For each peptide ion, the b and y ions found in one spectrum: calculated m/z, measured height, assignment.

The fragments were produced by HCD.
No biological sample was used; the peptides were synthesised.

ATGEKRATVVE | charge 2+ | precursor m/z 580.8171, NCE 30
(148.0604 25.9%) y1
(173.0921 29.6%) b2
(247.1288 44.4%) y2
(359.1561 7.4%) b4
(408.2221 11.1%) b8 2+
(457.7563 66.7%) b9 2+
(494.7747 25.9%) y9 2+
(507.2906 100.0%) b10 2+
(545.2986 33.3%) y10 2+
(674.3832 11.1%) y6
(714.3893 3.7%) b7
(802.4781 14.8%) y7
(815.4370 7.4%) b8
(914.5054 44.4%) b9
(988.5422 25.9%) y9
(1013.5738 11.1%) b10

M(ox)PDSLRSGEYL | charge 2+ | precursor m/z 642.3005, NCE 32
(132.1019 54.2%) y1
(245.0954 29.2%) b2
(295.1652 83.3%) y2
(360.1224 12.5%) b3
(447.1544 8.3%) b4
(481.2293 8.3%) y4
(495.2215 45.8%) b9 2+
(568.2613 8.3%) y5
(568.7828 41.7%) y10 2+
(576.7531 25.0%) b10 2+
(716.3396 8.3%) b6
(724.3624 33.3%) y6
(837.4465 29.2%) y7
(860.3931 8.3%) b8
(924.4785 100.0%) y8
(989.4357 79.2%) b9
(1039.5055 95.8%) y9
(1136.5582 95.8%) y10
(1152.4990 16.7%) b10

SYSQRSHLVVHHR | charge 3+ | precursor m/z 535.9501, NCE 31
(175.1190 22.0%) y1
(225.1220 9.0%) y3 2+
(251.1026 9.0%) b2
(274.6562 5.0%) y4 2+
(312.1779 8.0%) y2
(324.1904 7.0%) y5 2+
(380.7325 12.0%) y6 2+
(423.6963 45.0%) b7 2+
(449.2368 23.0%) y3
(480.2383 49.0%) b8 2+
(529.7725 22.0%) b9 2+
(548.3052 47.0%) y4
(570.8285 4.0%) y9 2+
(579.3067 10.0%) b10 2+
(634.8578 7.0%) y10 2+
(647.3736 56.0%) y5
(678.3738 100.0%) y11 2+
(709.3264 4.0%) b6
(716.3657 4.0%) b12 2+
(760.4576 15.0%) y6
(846.3853 27.0%) b7
(1058.5377 4.0%) b9
(1157.6062 4.0%) b10